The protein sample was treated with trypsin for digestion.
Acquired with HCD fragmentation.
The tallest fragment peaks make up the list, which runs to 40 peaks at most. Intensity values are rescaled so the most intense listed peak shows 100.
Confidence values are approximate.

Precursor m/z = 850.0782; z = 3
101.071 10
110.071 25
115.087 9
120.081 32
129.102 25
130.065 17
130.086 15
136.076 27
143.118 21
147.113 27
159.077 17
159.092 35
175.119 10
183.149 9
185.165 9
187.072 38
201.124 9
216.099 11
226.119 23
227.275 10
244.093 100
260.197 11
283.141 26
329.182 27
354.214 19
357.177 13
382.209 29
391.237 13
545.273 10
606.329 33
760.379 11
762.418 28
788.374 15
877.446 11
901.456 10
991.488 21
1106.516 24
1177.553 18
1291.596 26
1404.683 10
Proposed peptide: DAGIPQGVYGWLNADNDGVSQMIK
Certainty: firm, 99%
Modifications: none | Calculated monoisotopic mass: 2547.2064 Da | Mass error: +2.5 ppm | Backbone bonds with an ion: 14 of 23 | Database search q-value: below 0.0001 | Observed mass: 2547.213 Da | Residues whose order the peaks leave open: D1-A2, P5-W11, G18-V19, S20-Q21
Assigned peaks:
- immonium Q, 101.07
- y1-H2O, 129.10
- y1-NH3, 130.09
- immonium Y, 136.08
- y1, 147.11
- a2, 159.08
- immonium W, 159.09
- b2, 187.07
- a3, 216.10
- int. PQ, 226.12
- b3, 244.09
- y2, 260.20
- int. PQG, 283.14
- a4, 329.18
- b4, 357.18
- int. PQGV, 382.21
- y3, 391.24
- int. PQGVY, 545.27
- y5, 606.33
- y7, 762.42
- y8, 877.45
- y9, 991.49
- y10, 1106.52
- y11, 1177.55
- y12, 1291.60
- y13, 1404.68